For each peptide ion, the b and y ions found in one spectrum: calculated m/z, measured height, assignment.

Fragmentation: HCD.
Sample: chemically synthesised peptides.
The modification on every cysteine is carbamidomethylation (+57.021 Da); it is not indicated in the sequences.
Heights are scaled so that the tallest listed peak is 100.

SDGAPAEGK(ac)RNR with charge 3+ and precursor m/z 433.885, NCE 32
606.808; 11 "y11 2+"
549.294; 79 "y10 2+"
520.783; 9 "y9 2+"
485.265; 100 "y8 2+"
436.738; 7 "y7 2+"
401.220; 2 "y6 2+"
336.699; 12 "y5 2+"
331.125; 1 "b4"
260.088; 27 "b3"
203.066; 24 "b2"
175.119; 4 "y1"

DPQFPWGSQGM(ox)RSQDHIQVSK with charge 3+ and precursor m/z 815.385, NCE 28
1116.534; 3 "y19 2+"
1052.505; 20 "y18 2+"
978.971; 100 "y17 2+"
930.445; 5 "y16 2+"
837.405; 6 "y15 2+"
711.415; 5 "y6"
488.214; 24 "b4"
461.272; 2 "y4"
341.146; 23 "b3"
333.213; 2 "y3"
234.145; 2 "y2"
213.087; 3 "b2"

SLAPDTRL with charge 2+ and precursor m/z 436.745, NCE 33
672.367; 51 "y6"
601.330; 75 "y5"
504.278; 31 "y4"
389.251; 100 "y3"
336.687; 3 "y6 2+"
301.169; 54 "y5 2+"
272.160; 7 "b3"
201.123; 88 "b2"

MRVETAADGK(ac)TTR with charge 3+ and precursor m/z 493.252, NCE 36
931.430; 8 "b9"
874.409; 18 "b8"
861.442; 7 "y8"
790.405; 38 "y7"
759.382; 19 "b7"
719.368; 91 "y6"
688.345; 76 "b6"
617.308; 54 "b5"
604.341; 100 "y5"
547.320; 21 "y4"
516.260; 42 "b4"
387.217; 7 "b3"
377.214; 96 "y3"
360.188; 11 "y6 2+"
344.676; 2 "b6 2+"
309.157; 4 "b5 2+"
302.674; 2 "y5 2+"
288.149; 13 "b2"
276.167; 26 "y2"
274.164; 5 "y4 2+"
175.119; 24 "y1"

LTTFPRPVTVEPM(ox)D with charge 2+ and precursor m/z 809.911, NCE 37
1241.689; 34 "b11"
1156.567; 2 "y10"
1112.646; 7 "b10"
1013.578; 6 "b9"
912.530; 2 "b8"
716.409; 7 "b6"
378.133; 100 "y3"
316.187; 1 "b3"
281.080; 48 "y2"
215.139; 5 "b2"

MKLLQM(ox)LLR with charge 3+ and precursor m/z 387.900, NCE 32
902.549; 6 "y7"
789.465; 22 "y6"
676.381; 20 "y5"
614.369; 7 "b5"
548.323; 32 "y4"
515.826; 14 "y8 2+"
486.311; 5 "b4"
401.287; 94 "y3"
373.227; 26 "b3"
288.203; 100 "y2"
274.665; 5 "y4 2+"
260.143; 21 "b2"
175.119; 100 "y1"

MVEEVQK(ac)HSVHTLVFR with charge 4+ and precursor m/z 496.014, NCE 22
811.444; 2 "y13 2+"
746.923; 2 "y12 2+"
697.389; 2 "y11 2+"
635.388; 1 "y5"
633.359; 2 "y10 2+"
617.336; 50 "y15 3+"
584.313; 100 "y14 3+"
548.307; 2 "y9 2+"
541.298; 9 "y13 3+"
498.284; 3 "y12 3+"
465.261; 1 "y11 3+"
421.256; 2 "y3"
360.159; 1 "b3"
318.197; 1 "y5 2+"
231.116; 16 "b2"